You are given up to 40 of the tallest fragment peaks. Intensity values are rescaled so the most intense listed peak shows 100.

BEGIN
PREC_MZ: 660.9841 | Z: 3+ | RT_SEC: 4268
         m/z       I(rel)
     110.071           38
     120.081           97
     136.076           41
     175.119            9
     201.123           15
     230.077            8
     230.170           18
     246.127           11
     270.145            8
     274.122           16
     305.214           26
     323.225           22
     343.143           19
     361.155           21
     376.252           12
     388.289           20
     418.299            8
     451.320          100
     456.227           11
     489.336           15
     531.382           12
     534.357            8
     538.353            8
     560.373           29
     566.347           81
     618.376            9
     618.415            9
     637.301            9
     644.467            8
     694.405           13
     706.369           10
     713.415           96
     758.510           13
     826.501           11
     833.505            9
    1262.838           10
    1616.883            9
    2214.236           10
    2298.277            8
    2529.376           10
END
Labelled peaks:
| m/z | ion |
|---|---|
| 451.320 | y1 |
| 566.347 | y2 |
| 713.415 | y3 |
| 826.501 | y4 |
| 274.122 | b2 |
| 361.155 | b3 |
| 637.301 | b5 |
| 343.143 | b3-H2O |
| 456.227 | b4-H2O |
| 246.127 | a2 |
| 201.123 | internal SL |
| 230.077 | internal ND |
| 120.081 | F immonium |
| 136.076 | Y immonium |
| 305.214 | whole tag |
Best candidate: LC[Carbamidomethyl]SLYENDC[Carbamidomethyl]IFDK[TMTpro] (prob. 99%)
Molecular formula: C80[13C]7H134N18[15N]2O28S2; Calculated monoisotopic mass: 1979.9293 Da; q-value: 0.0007; Stretches of unproven order: L1-C2, L4-Y5, E6-C9

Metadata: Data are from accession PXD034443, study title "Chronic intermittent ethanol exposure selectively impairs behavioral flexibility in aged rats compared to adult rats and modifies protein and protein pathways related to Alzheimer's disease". The sample material stems from Rattus norvegicus. The sample: material: hippocampus; time: young adult (8 weeks old at start); tmt mix: ethanol gavage and water gavage rats; fraction: 17. Proteins were proteolysed with trypsin. Instrument = Q Exactive HF.